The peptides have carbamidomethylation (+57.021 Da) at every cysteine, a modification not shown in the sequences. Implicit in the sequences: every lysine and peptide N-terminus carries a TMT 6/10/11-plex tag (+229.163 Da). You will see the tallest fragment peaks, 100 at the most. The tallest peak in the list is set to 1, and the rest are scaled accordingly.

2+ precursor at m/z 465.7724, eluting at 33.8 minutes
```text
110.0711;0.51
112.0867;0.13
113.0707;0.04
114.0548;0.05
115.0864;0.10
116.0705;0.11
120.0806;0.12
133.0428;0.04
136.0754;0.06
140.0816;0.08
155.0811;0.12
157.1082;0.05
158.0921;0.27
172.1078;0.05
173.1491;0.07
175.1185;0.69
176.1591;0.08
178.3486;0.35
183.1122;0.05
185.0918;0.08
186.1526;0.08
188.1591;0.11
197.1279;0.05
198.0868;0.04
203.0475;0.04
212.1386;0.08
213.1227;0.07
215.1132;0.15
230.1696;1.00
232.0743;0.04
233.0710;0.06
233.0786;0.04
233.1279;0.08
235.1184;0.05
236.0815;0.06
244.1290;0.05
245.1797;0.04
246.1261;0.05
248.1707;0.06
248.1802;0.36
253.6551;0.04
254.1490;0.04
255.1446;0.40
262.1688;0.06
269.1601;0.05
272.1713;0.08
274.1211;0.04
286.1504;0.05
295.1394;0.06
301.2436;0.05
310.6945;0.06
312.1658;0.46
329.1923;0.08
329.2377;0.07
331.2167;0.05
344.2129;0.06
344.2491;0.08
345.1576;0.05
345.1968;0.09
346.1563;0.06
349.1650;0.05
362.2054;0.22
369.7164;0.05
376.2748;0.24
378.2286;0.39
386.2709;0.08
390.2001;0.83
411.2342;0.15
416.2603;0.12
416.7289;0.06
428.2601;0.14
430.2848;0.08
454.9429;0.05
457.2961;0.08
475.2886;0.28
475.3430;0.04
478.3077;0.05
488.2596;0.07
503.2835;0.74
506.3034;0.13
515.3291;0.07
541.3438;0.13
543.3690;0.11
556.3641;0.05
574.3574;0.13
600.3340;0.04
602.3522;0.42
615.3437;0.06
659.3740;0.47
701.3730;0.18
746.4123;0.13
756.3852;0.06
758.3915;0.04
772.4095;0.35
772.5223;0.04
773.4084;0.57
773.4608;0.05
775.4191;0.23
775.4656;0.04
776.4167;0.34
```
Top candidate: MAAVGPR (0.70); alternatively other (0.30)
Explained peaks:
mz,ion
112.0867,immonium R-17
157.1082,y1-18
158.0921,y1-17
175.1185,y1
230.1696,intact tag
254.1490,int. VGP
255.1446,y2-17
272.1713,y2
312.1658,y3-17
329.1923,y3
411.2342,y4-17
428.2601,y4
475.2886,a3
503.2835,b3
574.3574,a4
602.3522,b4
659.3740,b5

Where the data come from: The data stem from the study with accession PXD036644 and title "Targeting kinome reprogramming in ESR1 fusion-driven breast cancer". The study's record names Homo sapiens and Mus musculus. The protease here was trypsin. For these measurements the instrument was LTQ Orbitrap and fragmentation was done by HCD.